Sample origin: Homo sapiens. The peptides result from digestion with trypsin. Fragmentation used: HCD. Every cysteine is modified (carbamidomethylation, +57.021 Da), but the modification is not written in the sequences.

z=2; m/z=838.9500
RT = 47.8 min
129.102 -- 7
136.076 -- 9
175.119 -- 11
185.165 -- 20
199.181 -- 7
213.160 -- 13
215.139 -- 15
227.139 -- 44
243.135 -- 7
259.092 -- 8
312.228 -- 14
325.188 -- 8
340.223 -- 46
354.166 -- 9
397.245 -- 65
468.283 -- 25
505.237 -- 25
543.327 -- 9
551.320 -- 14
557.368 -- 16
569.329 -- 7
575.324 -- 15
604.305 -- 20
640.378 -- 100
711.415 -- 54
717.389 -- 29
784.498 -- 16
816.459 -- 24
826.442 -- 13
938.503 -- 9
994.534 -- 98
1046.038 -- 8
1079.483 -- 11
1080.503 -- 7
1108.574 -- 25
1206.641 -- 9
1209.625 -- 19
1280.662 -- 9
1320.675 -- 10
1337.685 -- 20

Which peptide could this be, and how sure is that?
[+42.0106]-ALIGATNPADAPPGTIR - almost certain, 99%

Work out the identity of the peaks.
y6: 640.378
y10: 994.534
b4: 397.245
y7: 711.415
b3: 340.223
b2: 227.139
y11: 1108.574
b5: 468.283
y14: 1337.685
y12: 1209.625
int(TI): 215.139
b6-H2O: 551.320
a3: 312.228
y8: 826.442
y1: 175.119
y13: 1280.662
y5: 543.327
b6: 569.329

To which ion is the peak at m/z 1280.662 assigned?
Peak at m/z 1280.662, assigned y13: the last 13 residues (ATNPADAPPGTIR), charge 1+.